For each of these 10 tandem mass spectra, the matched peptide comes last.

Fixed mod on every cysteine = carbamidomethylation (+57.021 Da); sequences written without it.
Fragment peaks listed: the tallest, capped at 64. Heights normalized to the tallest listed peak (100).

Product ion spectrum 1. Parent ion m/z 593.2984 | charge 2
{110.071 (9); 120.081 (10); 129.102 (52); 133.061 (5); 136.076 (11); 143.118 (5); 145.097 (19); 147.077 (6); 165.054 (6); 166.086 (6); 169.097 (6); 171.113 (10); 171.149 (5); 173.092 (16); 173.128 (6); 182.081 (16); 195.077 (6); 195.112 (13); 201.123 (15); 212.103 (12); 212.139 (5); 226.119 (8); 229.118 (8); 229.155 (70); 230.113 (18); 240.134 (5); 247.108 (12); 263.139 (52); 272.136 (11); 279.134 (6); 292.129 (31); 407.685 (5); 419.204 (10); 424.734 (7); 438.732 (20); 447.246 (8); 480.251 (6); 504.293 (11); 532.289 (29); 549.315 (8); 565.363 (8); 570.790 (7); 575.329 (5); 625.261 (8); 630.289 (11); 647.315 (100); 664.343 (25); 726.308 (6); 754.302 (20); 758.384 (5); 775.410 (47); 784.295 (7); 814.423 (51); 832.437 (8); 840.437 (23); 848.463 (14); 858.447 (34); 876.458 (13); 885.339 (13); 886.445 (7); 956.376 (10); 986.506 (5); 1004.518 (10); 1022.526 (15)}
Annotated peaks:
immonium F	120.08
immonium Y	136.08
y1	182.08
b2	272.14
y2-18	292.13
b3	419.20
b7^2	438.73
a4	504.29
b4	532.29
b5-17	630.29
b5	647.32
b6-17	758.38
b6	775.41
a7	848.46
b7-18	858.45
b7	876.46
b8-18	986.51
b8	1004.52
ID: RDFLDKTQY
ID confidence: secure, 99%
Modifications: none | Error: -0.3 ppm | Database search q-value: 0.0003

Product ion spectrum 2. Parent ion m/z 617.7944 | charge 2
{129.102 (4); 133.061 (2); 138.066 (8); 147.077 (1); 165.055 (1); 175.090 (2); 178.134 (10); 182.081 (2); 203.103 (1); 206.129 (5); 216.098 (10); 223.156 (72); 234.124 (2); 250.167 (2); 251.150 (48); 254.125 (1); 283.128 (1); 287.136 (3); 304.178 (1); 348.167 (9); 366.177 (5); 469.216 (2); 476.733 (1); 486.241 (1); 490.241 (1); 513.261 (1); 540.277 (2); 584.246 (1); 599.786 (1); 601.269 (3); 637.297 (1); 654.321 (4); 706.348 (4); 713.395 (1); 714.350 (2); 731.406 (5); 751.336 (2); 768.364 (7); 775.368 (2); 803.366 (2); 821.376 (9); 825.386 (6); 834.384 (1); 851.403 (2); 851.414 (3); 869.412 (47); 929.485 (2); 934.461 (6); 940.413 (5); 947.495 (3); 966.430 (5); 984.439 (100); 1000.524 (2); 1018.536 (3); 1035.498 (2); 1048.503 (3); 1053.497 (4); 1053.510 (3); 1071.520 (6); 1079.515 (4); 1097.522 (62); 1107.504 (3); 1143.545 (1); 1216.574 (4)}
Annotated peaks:
y1	182.08
internal TT	203.10
internal TN	216.10
a2	223.16
b2	251.15
y2	283.13
b3-18	348.17
b3	366.18
b8^2	476.73
internal TNNR	486.24
y4	540.28
y5-17	637.30
y5	654.32
y6-17	751.34
y6	768.36
b7-17	834.38
y7-18	851.40
b7	851.41
y7	869.41
y8-18	966.43
y8	984.44
b9-18	1035.50
b9	1053.51
y9-18	1079.52
y9	1097.52
ID: HLDTNNRTTY
ID confidence: secure, 99%
Modifications: none | Error: +0.4 ppm | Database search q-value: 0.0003

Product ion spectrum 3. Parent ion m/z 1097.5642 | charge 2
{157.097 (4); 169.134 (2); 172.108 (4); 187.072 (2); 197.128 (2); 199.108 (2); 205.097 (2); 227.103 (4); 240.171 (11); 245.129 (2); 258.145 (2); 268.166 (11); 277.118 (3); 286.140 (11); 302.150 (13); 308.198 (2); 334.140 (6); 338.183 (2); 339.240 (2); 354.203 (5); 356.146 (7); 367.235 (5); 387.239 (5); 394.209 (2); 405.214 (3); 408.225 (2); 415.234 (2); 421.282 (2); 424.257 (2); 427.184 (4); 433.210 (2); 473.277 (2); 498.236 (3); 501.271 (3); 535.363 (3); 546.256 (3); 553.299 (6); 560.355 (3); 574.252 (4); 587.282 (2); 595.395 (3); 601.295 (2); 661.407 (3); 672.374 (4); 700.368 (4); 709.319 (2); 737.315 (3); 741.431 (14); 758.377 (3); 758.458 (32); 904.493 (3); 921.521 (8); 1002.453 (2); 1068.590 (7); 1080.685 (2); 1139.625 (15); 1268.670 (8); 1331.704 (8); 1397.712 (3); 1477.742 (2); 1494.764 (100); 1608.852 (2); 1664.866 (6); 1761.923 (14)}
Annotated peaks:
b2	157.10
internal GE	187.07
internal PE-28	199.11
internal PE	227.10
internal FP	245.13
a3	258.15
internal PGI	268.17
internal EF	277.12
b3	286.14
internal FPG	302.15
internal PPI	308.20
internal GEF	334.14
y2	338.18
internal PEE	356.15
a4	405.21
internal FPGI	415.23
internal PPII	421.28
internal PEEA	427.18
b4	433.21
internal PEEAF	574.25
b6	587.28
y5	661.41
a7	672.37
b7	700.37
internal PEEAFY	737.32
y6-17	741.43
y6	758.46
y7-17	904.49
y7	921.52
y8	1068.59
y9	1139.63
y10	1268.67
y11	1397.71
y12-17	1477.74
y12	1494.76
y14	1664.87
y15	1761.92
ID: VGEFPGIPEEAFYPPIIRY
ID confidence: secure, 99%
Modifications: none | Error: -0.4 ppm | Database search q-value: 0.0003

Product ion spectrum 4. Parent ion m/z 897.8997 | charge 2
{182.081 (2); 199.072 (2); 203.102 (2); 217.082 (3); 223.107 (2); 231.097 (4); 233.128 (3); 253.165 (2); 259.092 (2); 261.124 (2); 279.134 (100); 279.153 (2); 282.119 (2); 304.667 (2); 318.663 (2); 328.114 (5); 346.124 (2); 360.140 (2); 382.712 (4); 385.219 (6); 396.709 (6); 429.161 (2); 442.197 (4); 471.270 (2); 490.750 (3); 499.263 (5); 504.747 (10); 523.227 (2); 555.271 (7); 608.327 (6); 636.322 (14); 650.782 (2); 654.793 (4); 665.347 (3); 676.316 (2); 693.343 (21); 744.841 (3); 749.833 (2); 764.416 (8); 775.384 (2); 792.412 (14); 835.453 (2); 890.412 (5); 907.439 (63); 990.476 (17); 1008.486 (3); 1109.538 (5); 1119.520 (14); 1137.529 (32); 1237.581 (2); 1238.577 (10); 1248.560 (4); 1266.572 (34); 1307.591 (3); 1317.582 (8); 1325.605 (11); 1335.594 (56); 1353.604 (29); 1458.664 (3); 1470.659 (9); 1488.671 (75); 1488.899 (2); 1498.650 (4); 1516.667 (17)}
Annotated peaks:
y1	182.08
internal DT-18	199.07
internal TE-28	203.10
internal DT	217.08
internal TE	231.10
b2-17	253.17
internal EE	259.09
y2-18	261.12
y2	279.13
internal DTE-18	328.11
internal DTE	346.12
internal TEE	360.14
b3	385.22
b7^2	396.71
y3	442.20
a4	471.27
b4	499.26
b9^2	504.75
a5	608.33
b5	636.32
a6	665.35
b6-17	676.32
b6	693.34
b13-18^2	749.83
a7	764.42
b7-17	775.38
b7	792.41
b8-17	890.41
b8	907.44
b9-18	990.48
b9	1008.49
a10	1109.54
b10-18	1119.52
b10	1137.53
a11	1238.58
b11-18	1248.56
b11	1266.57
a12	1325.61
b12-18	1335.59
b12	1353.60
a13	1488.67
b13-18	1498.65
b13	1516.67
ID: IRDNHGVDTEESYPY
ID confidence: secure, 99%
Modifications: none | Error: -0.5 ppm | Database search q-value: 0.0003

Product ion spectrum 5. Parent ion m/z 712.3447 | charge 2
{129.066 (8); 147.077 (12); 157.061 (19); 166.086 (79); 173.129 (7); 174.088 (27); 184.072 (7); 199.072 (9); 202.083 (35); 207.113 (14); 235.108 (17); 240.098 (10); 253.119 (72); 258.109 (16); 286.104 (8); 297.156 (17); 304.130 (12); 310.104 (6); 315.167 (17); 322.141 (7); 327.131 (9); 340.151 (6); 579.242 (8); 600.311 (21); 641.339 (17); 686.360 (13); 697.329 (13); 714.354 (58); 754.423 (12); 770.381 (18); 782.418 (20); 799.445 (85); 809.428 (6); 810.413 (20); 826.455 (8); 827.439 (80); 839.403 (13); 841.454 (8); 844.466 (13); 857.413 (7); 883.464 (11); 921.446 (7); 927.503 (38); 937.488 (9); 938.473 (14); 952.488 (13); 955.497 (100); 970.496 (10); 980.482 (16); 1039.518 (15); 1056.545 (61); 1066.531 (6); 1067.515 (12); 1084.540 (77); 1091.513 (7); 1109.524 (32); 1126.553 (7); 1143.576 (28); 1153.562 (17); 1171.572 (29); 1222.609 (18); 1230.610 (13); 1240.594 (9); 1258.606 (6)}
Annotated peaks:
y1	166.09
a2	174.09
b2-18	184.07
b2	202.08
y2-18	235.11
internal QE-18	240.10
y2	253.12
internal QE	258.11
b3-18	297.16
b3	315.17
y3-18	322.14
y3	340.15
y5-18	579.24
b5	600.31
a6	686.36
b6-17	697.33
b6	714.35
a7	799.45
b7-18	809.43
b7-17	810.41
b7	827.44
a8	927.50
b8-18	937.49
b8-17	938.47
b8	955.50
y8	980.48
a9	1056.55
b9-18	1066.53
b9-17	1067.52
b9	1084.54
y9-18	1091.51
y9	1109.52
a10	1143.58
b10-18	1153.56
b10	1171.57
y10	1222.61
a11	1230.61
b11-18	1240.59
b11	1258.61
ID: NSIERNIQESSF
ID confidence: secure, 99%
Modifications: none | Error: +0.6 ppm | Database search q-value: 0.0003

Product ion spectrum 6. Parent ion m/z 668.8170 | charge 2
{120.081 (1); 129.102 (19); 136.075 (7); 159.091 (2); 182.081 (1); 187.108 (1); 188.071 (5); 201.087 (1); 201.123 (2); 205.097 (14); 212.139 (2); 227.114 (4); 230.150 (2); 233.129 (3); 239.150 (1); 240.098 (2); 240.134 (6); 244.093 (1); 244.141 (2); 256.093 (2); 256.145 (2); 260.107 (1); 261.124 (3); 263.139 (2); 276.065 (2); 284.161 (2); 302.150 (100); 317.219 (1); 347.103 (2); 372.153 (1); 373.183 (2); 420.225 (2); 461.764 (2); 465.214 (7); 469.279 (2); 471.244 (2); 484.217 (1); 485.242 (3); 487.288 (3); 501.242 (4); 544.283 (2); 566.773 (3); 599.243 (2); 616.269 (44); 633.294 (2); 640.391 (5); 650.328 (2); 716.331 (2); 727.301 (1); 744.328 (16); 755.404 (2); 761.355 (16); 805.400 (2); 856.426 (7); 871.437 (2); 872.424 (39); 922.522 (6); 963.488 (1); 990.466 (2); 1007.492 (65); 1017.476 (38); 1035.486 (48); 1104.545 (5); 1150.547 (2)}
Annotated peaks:
immonium Y	136.08
immonium W	159.09
y1	205.10
b2-17	227.11
internal YP-28	233.13
internal QD	244.09
b2	244.14
internal YP	261.12
y2	302.15
internal QDQ	372.15
b3	373.18
internal QKY	420.23
y3	465.21
b4-17	484.22
b4	501.24
b9^2	566.77
b5-17	599.24
b5	616.27
a6	716.33
b6-17	727.30
b6	744.33
b7	872.42
a8	1007.49
b8-18	1017.48
b8	1035.49
ID: SREQDQKYPW
ID confidence: secure, 99%
Modifications: none | Error: -1.0 ppm | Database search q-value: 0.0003

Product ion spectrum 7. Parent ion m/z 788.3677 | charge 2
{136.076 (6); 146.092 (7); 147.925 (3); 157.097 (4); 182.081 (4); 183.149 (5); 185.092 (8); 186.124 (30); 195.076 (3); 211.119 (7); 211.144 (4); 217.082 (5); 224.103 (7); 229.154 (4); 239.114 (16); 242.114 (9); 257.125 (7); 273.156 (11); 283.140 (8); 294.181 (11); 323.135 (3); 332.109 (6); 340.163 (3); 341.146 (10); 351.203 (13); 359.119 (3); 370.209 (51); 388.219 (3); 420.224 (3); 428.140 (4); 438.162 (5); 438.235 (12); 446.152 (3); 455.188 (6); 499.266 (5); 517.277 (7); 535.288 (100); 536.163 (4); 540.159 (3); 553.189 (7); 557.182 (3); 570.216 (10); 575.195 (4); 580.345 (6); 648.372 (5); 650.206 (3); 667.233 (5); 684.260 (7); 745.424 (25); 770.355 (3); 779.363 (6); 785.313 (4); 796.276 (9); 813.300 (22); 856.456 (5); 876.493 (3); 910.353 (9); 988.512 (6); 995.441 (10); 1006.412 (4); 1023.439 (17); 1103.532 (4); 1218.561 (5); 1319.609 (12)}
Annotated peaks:
internal PS-28	157.10
internal PL-28	183.15
internal PS	185.09
internal GK	186.12
internal PL	211.14
internal TD	217.08
internal PSG-18	224.10
b2-18	239.11
internal PSG	242.11
b2	257.13
internal SGK	273.16
y2	294.18
internal TDD	332.11
b3-18	340.16
b3-17	341.15
y3	351.20
internal DNE	359.12
internal PSGK	370.21
y4-18	420.22
y4	438.24
internal TDDN	446.15
b4-18	455.19
y5-18	517.28
y5	535.29
b5-18	570.22
internal PLPSGK	580.35
y6	648.37
b6-18	684.26
y7	745.42
precursor-18^2	779.36
b7-18	813.30
y8-18	856.46
b8-18	910.35
y9	988.51
b9-18	1023.44
y10	1103.53
y11	1218.56
y12	1319.61
ID: QQTDDNEPLPSGKF
ID confidence: secure, 99%
Modifications: none | Error: -0.3 ppm | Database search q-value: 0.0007

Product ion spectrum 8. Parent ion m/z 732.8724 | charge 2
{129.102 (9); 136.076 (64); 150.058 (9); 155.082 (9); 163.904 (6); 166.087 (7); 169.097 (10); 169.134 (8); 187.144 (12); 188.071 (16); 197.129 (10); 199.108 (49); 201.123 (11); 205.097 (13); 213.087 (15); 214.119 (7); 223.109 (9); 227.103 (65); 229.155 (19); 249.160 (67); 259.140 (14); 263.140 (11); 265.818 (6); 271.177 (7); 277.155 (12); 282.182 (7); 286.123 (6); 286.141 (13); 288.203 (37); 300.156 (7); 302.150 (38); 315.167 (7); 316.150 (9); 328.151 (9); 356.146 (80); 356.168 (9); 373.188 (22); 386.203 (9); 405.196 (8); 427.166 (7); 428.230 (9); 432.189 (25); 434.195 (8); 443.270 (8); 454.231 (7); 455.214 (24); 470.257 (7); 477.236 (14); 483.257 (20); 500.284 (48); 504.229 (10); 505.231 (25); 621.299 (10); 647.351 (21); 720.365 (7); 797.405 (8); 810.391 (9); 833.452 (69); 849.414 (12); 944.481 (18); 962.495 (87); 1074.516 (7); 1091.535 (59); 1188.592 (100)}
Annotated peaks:
immonium Y	136.08
internal PE-28	199.11
internal PD	213.09
internal PE	227.10
a2	249.16
y2-17	271.18
b2	277.16
y2	288.20
internal EVS	316.15
internal PEE	356.15
y3-17	386.20
internal PEEV	455.21
y4-17	483.26
y4	500.28
y5	647.35
y7	833.45
y8-18	944.48
y8	962.50
y9-17	1074.52
y9	1091.54
y10	1188.59
ID: YLPEEVSFPDRL
ID confidence: secure, 99%
Modifications: none | Error: +0.4 ppm | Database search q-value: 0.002

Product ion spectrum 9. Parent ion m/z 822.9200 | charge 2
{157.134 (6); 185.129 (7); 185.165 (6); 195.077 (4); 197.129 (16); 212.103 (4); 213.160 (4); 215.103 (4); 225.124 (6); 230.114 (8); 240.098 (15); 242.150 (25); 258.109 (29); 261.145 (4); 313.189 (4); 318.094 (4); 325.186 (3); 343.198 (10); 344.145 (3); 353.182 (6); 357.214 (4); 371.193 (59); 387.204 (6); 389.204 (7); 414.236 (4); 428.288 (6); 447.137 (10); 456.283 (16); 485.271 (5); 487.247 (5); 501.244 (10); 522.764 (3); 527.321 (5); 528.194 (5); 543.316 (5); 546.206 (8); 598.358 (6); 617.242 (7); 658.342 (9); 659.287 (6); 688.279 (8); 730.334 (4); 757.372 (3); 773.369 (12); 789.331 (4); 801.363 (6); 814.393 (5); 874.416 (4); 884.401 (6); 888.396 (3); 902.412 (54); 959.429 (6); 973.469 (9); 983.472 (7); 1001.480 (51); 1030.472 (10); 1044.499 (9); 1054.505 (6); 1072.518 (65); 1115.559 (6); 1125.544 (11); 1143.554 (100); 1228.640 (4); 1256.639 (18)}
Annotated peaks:
internal AI-28	157.13
internal AI	185.13
internal VI-28	185.17
internal VI	213.16
internal DV	215.10
internal QE-28	230.11
internal QE-18	240.10
internal IQ	242.15
internal QE	258.11
y2	261.15
internal AIQ	313.19
internal SDD	318.09
b3-18	325.19
b3	343.20
internal DEV	344.15
y3-18	371.19
y3	389.20
a4	428.29
internal SDDE	447.14
b4	456.28
b9^2	501.24
b5	543.32
b6	658.34
b14^2	757.37
b7	773.37
a8	874.42
b8-18	884.40
b8	902.41
b9-18	983.47
b9	1001.48
b10-18	1054.51
b10	1072.52
a11	1115.56
b11-18	1125.54
b11	1143.55
a12	1228.64
b12	1256.64
ID: KDVISDDEVAAIQEL
ID confidence: secure, 99%
Modifications: none | Error: +0.0 ppm | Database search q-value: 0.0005

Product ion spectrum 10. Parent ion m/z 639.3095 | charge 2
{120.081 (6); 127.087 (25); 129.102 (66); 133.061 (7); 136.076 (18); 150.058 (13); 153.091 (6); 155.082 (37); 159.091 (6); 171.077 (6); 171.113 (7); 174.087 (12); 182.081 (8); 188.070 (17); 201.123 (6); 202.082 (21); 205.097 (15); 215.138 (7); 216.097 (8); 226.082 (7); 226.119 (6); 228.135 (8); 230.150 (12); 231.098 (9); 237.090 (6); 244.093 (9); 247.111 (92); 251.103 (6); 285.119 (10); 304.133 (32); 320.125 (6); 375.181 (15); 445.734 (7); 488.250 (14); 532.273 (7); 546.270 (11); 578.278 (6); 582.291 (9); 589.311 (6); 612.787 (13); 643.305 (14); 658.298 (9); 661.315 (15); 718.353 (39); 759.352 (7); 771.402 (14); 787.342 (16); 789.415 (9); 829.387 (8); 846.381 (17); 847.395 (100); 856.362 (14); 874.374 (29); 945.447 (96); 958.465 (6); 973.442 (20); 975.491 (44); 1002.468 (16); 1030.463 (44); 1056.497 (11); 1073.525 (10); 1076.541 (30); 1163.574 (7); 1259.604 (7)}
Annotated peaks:
immonium W	159.09
a2	174.09
b2	202.08
y1	205.10
b3-18	285.12
y2	320.13
y7^2	488.25
y9^2	582.29
y4	589.31
y5	718.35
y6-18	829.39
y6	847.40
y7-17	958.47
y7	975.49
b9-17	1056.50
b9	1073.53
y8	1076.54
y9	1163.57
ID: NSTKEERLDW
ID confidence: secure, 99%
Modifications: none | Error: -0.3 ppm | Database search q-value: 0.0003

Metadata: The sample was taken from Caenorhabditis elegans. The study asks whether the disordered C-terminal domain of the synaptonemal complex protein SYP-4 carries phosphorylation sites that regulate meiotic crossovers in C. elegans. HA-tagged SYP-4 was immunoprecipitated from meiotic nuclei of synchronised young adults (three biological replicates; two trypsin-digested, one chymotrypsin-digested) and analysed for phosphosites. There are no treatment or genotype comparisons. Protease: chymotrypsin.